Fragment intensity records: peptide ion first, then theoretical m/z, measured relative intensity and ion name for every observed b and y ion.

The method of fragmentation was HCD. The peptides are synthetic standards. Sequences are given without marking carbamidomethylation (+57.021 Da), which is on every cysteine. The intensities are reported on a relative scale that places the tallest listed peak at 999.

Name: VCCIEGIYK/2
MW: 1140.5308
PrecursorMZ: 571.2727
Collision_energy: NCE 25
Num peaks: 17
147.113 59 y1
260.106 423 b2
310.176 135 y2
420.137 87 b3
423.260 9 y3
441.723 33 y7^2
480.282 119 y4
521.738 899 y8^2
533.221 18 b4
609.324 159 y5
662.264 13 b5
719.285 13 b6
722.408 206 y6
832.369 31 b7
882.439 999 y7
995.432 9 b8
1042.470 211 y8

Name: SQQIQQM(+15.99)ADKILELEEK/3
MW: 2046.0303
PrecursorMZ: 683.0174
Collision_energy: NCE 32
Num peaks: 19
147.113 237 y1
216.098 999 b2
276.155 369 y2
344.156 410 b3
405.198 129 y3
457.241 47 b4
518.282 247 y4
594.330 38 y10^2
647.325 170 y5
667.847 126 y11^2
731.877 153 y12^2
760.409 345 y6
795.906 389 y13^2
852.448 498 y14^2
873.493 173 y7
916.477 345 y15^2
1001.588 106 y8
1116.615 88 y9
1187.652 98 y10

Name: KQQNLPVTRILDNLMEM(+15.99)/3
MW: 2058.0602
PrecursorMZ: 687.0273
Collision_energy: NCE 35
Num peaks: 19
166.053 999 y1
257.161 43 b2
295.096 300 y2
385.219 40 b3
426.136 96 y3
455.261 16 b8^2
499.262 45 b4
533.312 58 b9^2
589.854 47 b10^2
612.346 121 b5
646.396 48 b11^2
703.909 181 b12^2
760.931 557 b13^2
808.468 53 b7
817.473 421 b14^2
882.993 137 b15^2
909.515 131 b8
947.514 82 b16^2
1291.784 21 b11

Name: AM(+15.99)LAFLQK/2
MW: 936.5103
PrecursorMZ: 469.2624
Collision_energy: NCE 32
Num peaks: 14
147.113 239 y1
219.080 671 b2
268.166 71 y4^2
275.171 287 y2
332.164 157 b3
388.255 242 y3
403.201 45 b4
433.744 42 y7^2
535.324 327 y4
550.269 35 b5
606.361 616 y5
663.353 13 b6
719.445 999 y6
866.480 31 y7

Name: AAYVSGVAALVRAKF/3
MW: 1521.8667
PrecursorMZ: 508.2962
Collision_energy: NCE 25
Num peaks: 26
143.081 135 b2
166.086 16 y1
294.181 11 y2
306.145 231 b3
365.218 8 y3
367.240 5 y6^2
402.758 10 y7^2
405.213 47 b4
438.277 51 y8^2
487.811 26 y9^2
492.245 17 b5
516.322 180 y10^2
521.319 22 y4
559.838 999 y11^2
609.372 498 y12^2
620.388 47 y5
648.335 9 b7
690.904 521 y13^2
719.372 2 b8
726.422 71 y14^2
733.472 43 y6
804.509 49 y7
875.546 70 y8
974.615 5 y9
1031.636 8 y10
1118.668 23 y11

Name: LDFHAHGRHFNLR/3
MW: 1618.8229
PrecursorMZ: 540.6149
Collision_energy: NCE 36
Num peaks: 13
175.119 270 y1
229.118 113 b2
288.203 34 y2
450.252 174 y7^2
513.246 24 b4
518.781 448 y8^2
549.314 97 y4
554.300 999 y9^2
584.283 26 b5
622.829 450 y10^2
686.373 125 y5
696.363 333 y11^2
753.877 266 y12^2

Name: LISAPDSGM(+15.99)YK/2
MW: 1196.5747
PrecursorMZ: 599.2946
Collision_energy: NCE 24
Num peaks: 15
147.113 35 y1
227.175 522 b2
314.207 129 b3
385.245 68 b4
407.176 228 y7^2
442.695 36 y8^2
486.211 26 y9^2
514.233 18 y4
542.753 30 y10^2
601.265 49 y5
716.292 23 y6
813.345 633 y7
884.382 105 y8
971.414 999 y9
1084.498 19 y10

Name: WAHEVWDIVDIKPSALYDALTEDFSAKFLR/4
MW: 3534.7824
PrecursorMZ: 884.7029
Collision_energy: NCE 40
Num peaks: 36
175.119 710 y1
282.187 119 y4^2
288.203 220 y2
312.150 52 b5^2
361.221 143 y6^2
395.183 904 b3
434.756 218 y7^2
435.271 477 y3
462.704 113 b7^2
492.269 117 y8^2
519.246 55 b8^2
524.225 869 b4
556.790 62 y9^2
563.366 354 y4
607.314 155 y10^2
623.294 908 b5
626.293 61 b10^2
634.404 391 y5
721.436 740 y6
809.373 236 b6
838.925 69 b14^2
868.504 983 y7
924.400 524 b7
983.531 648 y8
1022.523 102 y18^2
1037.484 342 b8
1112.573 550 y9
1136.552 128 b9
1213.621 999 y10
1251.579 305 b10
1326.705 369 y11
1364.663 172 b11
1397.742 256 y12
1512.769 251 y13
1675.833 142 y14
1676.843 214 b14

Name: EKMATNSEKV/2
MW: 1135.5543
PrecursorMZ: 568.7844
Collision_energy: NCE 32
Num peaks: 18
118.086 36 y1
246.181 303 y2
258.145 155 b2
375.224 69 y3
389.185 277 b3
460.222 62 b4
462.256 126 y4
504.263 176 y9^2
510.245 120 b9^2
561.270 26 b5
576.299 148 y5
675.313 28 b6
677.346 351 y6
748.384 580 y7
762.345 101 b7
879.424 999 y8
891.388 92 b8
1019.483 38 b9

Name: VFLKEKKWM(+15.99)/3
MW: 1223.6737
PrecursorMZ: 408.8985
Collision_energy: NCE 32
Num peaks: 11
166.053 667 y1
247.144 140 b2
352.133 264 y2
433.234 999 y6^2
480.228 435 y3
489.776 823 y7^2
563.310 994 y8^2
608.323 405 y4
737.365 794 y5
865.460 602 y6
978.544 65 y7

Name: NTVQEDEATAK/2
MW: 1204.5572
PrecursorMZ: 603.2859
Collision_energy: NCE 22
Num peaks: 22
147.113 24 y1
216.098 561 b2
218.150 53 y2
315.166 270 b3
319.198 52 y3
390.235 38 y4
443.225 79 b4
446.206 74 y8^2
495.741 251 y9^2
519.277 43 y5
546.264 101 y10^2
572.267 59 b5
634.304 129 y6
687.294 9 b6
763.347 329 y7
816.337 13 b7
887.374 15 b8
891.405 999 y8
988.422 14 b9
990.474 588 y9
1059.459 4 b10
1091.521 4 y10

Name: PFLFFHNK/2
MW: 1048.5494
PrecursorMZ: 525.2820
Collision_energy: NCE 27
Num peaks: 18
147.113 47 y1
245.128 766 b2
261.156 196 y2
346.679 4 y5^2
358.213 263 b3
395.208 27 b6^2
398.215 158 y3
403.221 31 y6^2
452.229 55 b7^2
476.756 105 y7^2
505.281 64 b4
545.283 266 y4
652.349 37 b5
692.352 575 y5
789.408 121 b6
805.436 999 y6
903.451 24 b7
952.504 461 y7

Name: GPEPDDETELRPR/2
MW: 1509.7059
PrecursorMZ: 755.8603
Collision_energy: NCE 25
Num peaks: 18
155.081 68 b2
175.119 36 y1
272.172 130 y2
284.124 88 b3
450.749 125 y7^2
496.204 82 b5
508.262 395 y8^2
541.357 134 y4
611.231 159 b6
614.302 999 y10^2
678.823 181 y11^2
727.350 42 y12^2
771.447 54 y6
900.490 207 y7
970.364 80 b9
1015.517 69 y8
1239.549 77 b11
1336.602 39 b12